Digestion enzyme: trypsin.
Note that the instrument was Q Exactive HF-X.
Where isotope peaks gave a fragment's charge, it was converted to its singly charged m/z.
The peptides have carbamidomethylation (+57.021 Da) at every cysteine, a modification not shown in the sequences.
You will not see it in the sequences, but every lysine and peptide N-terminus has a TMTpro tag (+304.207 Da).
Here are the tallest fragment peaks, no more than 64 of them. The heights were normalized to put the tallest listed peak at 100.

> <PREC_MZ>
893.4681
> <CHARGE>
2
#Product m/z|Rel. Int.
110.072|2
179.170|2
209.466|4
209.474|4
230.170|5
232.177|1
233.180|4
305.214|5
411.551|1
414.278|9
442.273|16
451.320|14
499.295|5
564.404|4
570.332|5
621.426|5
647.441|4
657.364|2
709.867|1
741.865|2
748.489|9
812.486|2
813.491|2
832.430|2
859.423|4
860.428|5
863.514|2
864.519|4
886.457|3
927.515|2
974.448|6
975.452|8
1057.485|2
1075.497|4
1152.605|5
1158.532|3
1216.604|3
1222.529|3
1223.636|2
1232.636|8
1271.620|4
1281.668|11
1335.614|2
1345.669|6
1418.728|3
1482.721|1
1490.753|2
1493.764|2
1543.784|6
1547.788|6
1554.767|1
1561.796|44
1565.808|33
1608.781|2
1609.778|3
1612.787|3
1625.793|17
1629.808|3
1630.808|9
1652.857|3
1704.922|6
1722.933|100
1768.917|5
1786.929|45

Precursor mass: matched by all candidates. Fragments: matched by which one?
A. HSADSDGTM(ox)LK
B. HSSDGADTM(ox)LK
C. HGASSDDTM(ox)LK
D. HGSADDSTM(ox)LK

Pick C, HGASSDDTM(ox)LK. Matching the b and y ions to the spectrum gives 8 for A, 10 for B, 14 for C and 10 for D.

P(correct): 0.99
Peak labels: 451.320 (y1), 564.404 (y2), 812.486 (y4), 927.515 (y5), 1216.604 (y8), 442.273 (b1), 499.295 (b2), 570.332 (b3), 657.364 (b4), 859.423 (b6), 974.448 (b7), 1075.497 (b8), 1222.529 (b9), 1335.614 (b10), 647.441 (y3-CH4SO), 748.489 (y4-CH4SO), 863.514 (y5-CH4SO), 1152.605 (y8-CH4SO), 1223.636 (y9-CH4SO), 1057.485 (b8-H2O), 1158.532 (b9-CH4SO), 1271.620 (b10-CH4SO), 414.278 (a1), 110.072 (H immonium), 305.214 (tag ion), 860.428 (b6 iso1)